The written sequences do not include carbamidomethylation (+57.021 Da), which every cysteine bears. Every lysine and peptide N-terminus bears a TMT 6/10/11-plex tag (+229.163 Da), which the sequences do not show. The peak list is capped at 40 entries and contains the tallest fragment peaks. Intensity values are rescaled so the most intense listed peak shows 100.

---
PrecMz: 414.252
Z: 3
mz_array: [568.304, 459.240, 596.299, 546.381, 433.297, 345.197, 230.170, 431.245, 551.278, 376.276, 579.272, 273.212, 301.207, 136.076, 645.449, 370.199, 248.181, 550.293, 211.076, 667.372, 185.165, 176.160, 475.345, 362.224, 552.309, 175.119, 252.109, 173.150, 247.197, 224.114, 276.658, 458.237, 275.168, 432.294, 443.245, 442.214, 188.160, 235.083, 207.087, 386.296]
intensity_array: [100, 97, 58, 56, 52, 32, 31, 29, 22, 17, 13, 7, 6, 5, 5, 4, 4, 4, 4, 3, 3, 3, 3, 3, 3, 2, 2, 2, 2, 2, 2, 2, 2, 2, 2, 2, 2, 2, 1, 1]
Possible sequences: {"DNHVLGK": "99%"}
PTMs: only the fixed ones; Chemical formula: C49[13C]8H95N13[15N]2O15; Share of listed intensity explained: 84%; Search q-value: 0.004; Precursor neutral mass: 1239.734 Da; Order not fixed by the main ion series: none
Peak assignments: 376.276 -> y1, 433.297 -> y2, 546.381 -> y3, 645.449 -> y4, 345.197 -> b1, 459.240 -> b2, 596.299 -> b3, 442.214 -> b2-NH3, 579.272 -> b3-NH3, 431.245 -> a2, 568.304 -> a3, 224.114 -> NH-CO internal, 252.109 -> NH internal, 230.170 -> intact tag

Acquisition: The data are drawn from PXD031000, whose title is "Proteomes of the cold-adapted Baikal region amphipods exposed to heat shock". Sample conditions: organism: Eulimnogammarus cyaneus; material: whole body; mixed conditions: heat shock (24.6 °C, 24 h), control 6 °C before and after exposition, pooled reference. Protein cleavage by trypsin. MS used: Q Exactive. The software merged each recognised isotope cluster into one peak at charge 1.